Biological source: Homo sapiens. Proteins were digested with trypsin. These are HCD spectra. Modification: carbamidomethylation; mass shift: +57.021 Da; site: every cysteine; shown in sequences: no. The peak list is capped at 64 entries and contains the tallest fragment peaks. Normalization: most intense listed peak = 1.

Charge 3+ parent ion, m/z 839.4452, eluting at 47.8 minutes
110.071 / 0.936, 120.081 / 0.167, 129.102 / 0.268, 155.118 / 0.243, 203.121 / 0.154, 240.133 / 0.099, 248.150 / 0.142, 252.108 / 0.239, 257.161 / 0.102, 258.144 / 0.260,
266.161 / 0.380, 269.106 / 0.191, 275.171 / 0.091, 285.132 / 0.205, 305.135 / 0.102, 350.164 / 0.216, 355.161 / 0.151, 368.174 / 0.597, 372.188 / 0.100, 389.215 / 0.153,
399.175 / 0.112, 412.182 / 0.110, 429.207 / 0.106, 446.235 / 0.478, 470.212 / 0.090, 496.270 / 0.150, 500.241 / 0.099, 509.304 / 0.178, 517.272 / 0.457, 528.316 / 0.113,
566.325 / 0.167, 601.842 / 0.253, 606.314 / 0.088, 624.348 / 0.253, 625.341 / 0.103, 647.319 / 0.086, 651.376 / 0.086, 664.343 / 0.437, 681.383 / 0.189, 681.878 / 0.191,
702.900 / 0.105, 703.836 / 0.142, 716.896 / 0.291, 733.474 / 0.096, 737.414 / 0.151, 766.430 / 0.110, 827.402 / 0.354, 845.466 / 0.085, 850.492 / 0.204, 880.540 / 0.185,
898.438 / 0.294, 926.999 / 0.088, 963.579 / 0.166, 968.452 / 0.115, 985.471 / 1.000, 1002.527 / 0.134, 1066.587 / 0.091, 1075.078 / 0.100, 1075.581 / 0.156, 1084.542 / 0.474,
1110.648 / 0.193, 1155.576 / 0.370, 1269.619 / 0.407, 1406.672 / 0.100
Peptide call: VMHKQLLLFHNAVSAYFAGNQK (prob. 99%)
Error: -0.8 ppm; Cleavages seen: 17 of 21; Source protein: Arfaptin-2 (ARFIP2, P53365); Location: 293-314; Neutral mass: 2515.314 Da; Residues whose order the peaks leave open: V1-H3, Q5-L6, Q21-K22
Fragment annotation:
y9: 985.471
immonium H: 110.071
b3: 368.174
y4: 446.235
y10: 1084.542
y5: 517.272
y6: 664.343
y12: 1269.619
internal HK: 266.161
y11: 1155.576
y7: 827.402
y8: 898.438
b12(2+): 716.896
y1-18: 129.102
y2-17: 258.144
internal HN: 252.108
b3-18: 350.164
internal FH: 285.132
b7: 850.492
b9: 1110.648
internal MH: 269.106
b11(2+): 681.383
immonium F: 120.081
b8: 963.579
y19(2+) M+1: 1075.581
a2: 203.121
y3: 389.215
b6: 737.414
b4: 496.270
y13(2+): 703.836
y18-17(2+): 1002.527
y9-17: 968.452
internal FHN: 399.175
b13(2+): 766.430
y4-17: 429.207
y2-18: 257.161
y13: 1406.672
y3-17: 372.188
y19(2+): 1075.078
y5-17: 500.241
y2: 275.171
internal FHNA: 470.212
b16(2+): 926.999
b5-18: 606.314
y6-17: 647.319
b15(2+): 845.466